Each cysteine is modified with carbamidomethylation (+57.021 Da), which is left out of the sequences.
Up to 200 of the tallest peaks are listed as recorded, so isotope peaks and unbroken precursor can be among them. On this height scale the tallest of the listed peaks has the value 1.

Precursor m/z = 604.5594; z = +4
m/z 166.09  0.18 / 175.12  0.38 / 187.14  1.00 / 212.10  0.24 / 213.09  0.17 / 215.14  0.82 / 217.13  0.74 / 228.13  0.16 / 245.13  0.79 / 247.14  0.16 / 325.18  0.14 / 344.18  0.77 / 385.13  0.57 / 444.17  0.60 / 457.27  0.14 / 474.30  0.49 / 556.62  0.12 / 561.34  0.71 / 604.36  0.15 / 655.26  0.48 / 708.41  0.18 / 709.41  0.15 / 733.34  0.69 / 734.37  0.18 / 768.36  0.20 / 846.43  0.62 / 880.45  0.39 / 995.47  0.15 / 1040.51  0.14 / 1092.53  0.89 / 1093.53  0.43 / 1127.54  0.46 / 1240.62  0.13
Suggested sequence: TLEIPGSSDPNIVPDGDFSSLVR
Confidence: 0.90
PTMs: none
Mass error: +4.9 ppm
Matched intensity: 61%
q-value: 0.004
Order taken from the database: T1-L2, P5-V13, P14-D15, G16-D17, S20-V22
Ion assignments:
- 187.14: a2+
- 1092.53: y10+
- 215.14: b2+
- 344.18: b3+
- 561.34: y5+
- 444.17: internal PGSSD
- 385.13: internal PDGD
- 474.30: y4+
- 1093.53: y10+ isotope
- 880.45: y8+
- 175.12: y1+
- 212.10: internal PN
- 708.41: y6+
- 213.09: internal DP
- 228.13: internal NI
- 709.41: y6+ isotope
- 457.27: b4+
- 325.18: internal PNI

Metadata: Digestion was done with trypsin. MS instrument: Q Exactive Plus.